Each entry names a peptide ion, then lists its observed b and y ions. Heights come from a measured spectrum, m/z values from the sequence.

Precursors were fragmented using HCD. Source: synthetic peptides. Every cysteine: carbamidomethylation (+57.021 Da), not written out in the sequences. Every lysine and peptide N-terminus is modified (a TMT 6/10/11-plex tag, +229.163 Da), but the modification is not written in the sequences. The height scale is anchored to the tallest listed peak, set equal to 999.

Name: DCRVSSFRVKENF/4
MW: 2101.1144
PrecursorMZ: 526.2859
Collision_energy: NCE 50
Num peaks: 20
166.086 90 y1
280.129 10 y2
331.168 130 b3 2+
345.197 999 b1
380.702 20 b4 2+
424.218 40 b5 2+
467.734 90 b6 2+
505.228 100 b2
541.269 30 b7 2+
586.649 20 y12 3+
619.319 20 b8 2+
628.353 10 y8 2+
646.352 30 b12 3+
661.329 20 b3
668.853 30 b9 2+
671.869 50 y9 2+
721.404 30 y10 2+
766.430 30 y4
865.498 20 y5
1336.699 10 b9

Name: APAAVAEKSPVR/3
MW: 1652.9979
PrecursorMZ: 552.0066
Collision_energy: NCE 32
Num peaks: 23
175.119 360 y1
301.207 529 b1
371.240 60 y3
408.269 280 y5 2+
458.272 40 y4
469.297 50 b3
472.790 20 y6 2+
508.309 50 y7 2+
540.334 280 b4
557.843 30 y8 2+
593.361 50 y9 2+
598.874 220 b8 2+
628.880 60 y10 2+
639.403 110 b5
642.390 260 b9 2+
677.406 999 y11 2+
710.440 50 b6
740.450 320 b11 2+
815.530 30 y5
839.482 90 b7
944.573 30 y6
1015.610 60 y7
1114.678 20 y8

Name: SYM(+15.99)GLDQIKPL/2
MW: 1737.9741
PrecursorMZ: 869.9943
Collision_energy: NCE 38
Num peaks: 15
229.155 318 y2
317.202 976 b1
480.266 749 b2
586.413 999 y3
627.301 136 b3
684.322 91 b4
699.497 204 y4
755.921 590 b9 2+
797.406 114 b5
827.555 590 y5
912.433 318 b6
942.582 182 y6
1040.492 250 b7
1112.688 182 y8
1153.576 159 b8